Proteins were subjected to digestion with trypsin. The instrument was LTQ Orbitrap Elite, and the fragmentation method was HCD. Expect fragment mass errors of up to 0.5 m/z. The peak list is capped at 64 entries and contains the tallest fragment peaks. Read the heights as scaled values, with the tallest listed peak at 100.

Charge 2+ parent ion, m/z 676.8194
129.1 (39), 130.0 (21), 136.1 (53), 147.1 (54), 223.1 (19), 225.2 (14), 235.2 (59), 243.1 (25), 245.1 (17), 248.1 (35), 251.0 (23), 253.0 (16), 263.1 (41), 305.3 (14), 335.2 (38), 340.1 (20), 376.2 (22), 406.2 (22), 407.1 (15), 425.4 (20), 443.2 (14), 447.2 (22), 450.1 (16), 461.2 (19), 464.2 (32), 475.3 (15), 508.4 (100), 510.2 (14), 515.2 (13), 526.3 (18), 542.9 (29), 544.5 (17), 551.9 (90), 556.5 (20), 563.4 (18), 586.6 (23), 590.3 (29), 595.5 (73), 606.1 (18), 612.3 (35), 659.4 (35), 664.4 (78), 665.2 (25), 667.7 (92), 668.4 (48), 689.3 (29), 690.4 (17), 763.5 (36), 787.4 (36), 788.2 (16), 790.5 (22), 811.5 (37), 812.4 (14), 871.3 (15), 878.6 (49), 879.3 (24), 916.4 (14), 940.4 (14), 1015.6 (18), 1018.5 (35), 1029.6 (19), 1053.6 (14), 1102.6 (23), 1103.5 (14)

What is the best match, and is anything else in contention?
{"YSSHDVTVESTK": "confident, 99%"}

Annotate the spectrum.
* 147.1 = y1
* 248.1 = y2
* 335.2 = y3
* 464.2 = y4
* 563.4 = y5
* 664.4 = y6
* 763.5 = y7
* 878.6 = y8
* 1015.6 = y9
* 508.4 = y9++
* 1102.6 = y10
* 551.9 = y10++
* 595.5 = y11++
* 251.0 = b2
* 475.3 = b4
* 590.3 = b5
* 689.3 = b6
* 790.5 = b7
* 1018.5 = b9
* 129.1 = y1-H2O
* 223.1 = a2
* 447.2 = a4 or y4-NH3
* 667.7 = precursor-H2O++
* 690.4 = b6 iso1
* 1103.5 = y10 iso1